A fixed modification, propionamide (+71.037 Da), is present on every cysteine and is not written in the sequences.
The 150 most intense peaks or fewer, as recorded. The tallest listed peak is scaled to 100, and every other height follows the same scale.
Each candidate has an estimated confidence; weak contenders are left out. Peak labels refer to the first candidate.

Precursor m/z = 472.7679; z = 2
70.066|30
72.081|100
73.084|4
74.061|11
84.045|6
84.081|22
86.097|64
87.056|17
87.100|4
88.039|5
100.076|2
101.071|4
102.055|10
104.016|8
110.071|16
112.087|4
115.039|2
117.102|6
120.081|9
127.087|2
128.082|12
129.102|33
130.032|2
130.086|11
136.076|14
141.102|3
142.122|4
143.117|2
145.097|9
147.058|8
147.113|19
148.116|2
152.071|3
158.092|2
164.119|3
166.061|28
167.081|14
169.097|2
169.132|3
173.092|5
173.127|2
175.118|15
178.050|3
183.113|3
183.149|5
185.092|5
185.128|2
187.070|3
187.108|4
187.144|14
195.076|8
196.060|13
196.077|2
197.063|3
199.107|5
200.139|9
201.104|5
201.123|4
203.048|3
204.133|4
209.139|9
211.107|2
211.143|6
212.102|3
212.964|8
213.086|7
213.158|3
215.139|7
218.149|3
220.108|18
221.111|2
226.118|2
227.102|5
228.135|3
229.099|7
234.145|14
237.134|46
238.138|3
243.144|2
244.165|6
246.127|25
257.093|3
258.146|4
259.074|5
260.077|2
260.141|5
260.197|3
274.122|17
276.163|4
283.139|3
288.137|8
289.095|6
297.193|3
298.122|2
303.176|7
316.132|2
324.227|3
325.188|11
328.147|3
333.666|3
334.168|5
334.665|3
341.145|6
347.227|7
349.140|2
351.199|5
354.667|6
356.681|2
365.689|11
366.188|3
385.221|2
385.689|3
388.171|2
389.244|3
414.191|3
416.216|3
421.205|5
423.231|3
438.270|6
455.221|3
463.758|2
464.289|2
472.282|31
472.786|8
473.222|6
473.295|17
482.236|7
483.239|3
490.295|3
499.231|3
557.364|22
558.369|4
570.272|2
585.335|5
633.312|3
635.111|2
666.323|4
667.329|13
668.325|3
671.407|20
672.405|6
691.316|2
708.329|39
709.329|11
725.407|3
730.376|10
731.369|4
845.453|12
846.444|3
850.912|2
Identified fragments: 147.113 is y(1) +K, 234.145 is y(2) +S, 347.227 is y(3) +I, 557.364 is y(5) +PI, 671.407 is y(6) +N, 845.453 is y(7) +C, 423.231 is y(7)^2+, 274.122 is b(2) +VC, 129.102 is y(1)-H2O, 130.086 is y(1)-NH3, 246.127 is a(2), 463.758 is parent-H2O^2+, 324.227 is int PII, 325.188 is int NPI, 438.270 is int NPII, 499.231 is int CNPI, 70.066 is imm P, 72.081 is imm V, 84.081 is imm K-NH3, 86.097 is imm L/I, 87.056 is imm N, 73.084 is imm V isotope, 87.100 is imm L/I isotope, 148.116 is y(1) isotope, 558.369 is y(5) isotope, 672.405 is y(6) isotope
Hits: {"VCNPIISK": "90%"}
Modified residues: only the fixed ones
Chemical formula: C41H73N11O12S
Calculated monoisotopic mass: 943.5161 Da
Precursor error: +5.5 ppm
From protein: Heat shock-related 70 kDa protein 2 (HSPA2, P34933)
Residues: 605-612
Observed mass: 943.521 Da
Stretches of unproven order: P4-I5

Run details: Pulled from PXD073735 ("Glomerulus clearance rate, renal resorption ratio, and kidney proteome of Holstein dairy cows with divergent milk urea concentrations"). The sample under study is from Bos taurus. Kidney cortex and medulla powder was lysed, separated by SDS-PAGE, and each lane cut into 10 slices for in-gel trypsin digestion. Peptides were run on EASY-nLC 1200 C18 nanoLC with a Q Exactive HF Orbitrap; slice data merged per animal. The sample: strain: German Holstein; material: kidney cortex and medulla; medium: total mixed ration, 15% crude protein. Peptides were produced with trypsin as the protease. The data come from Q Exactive HF.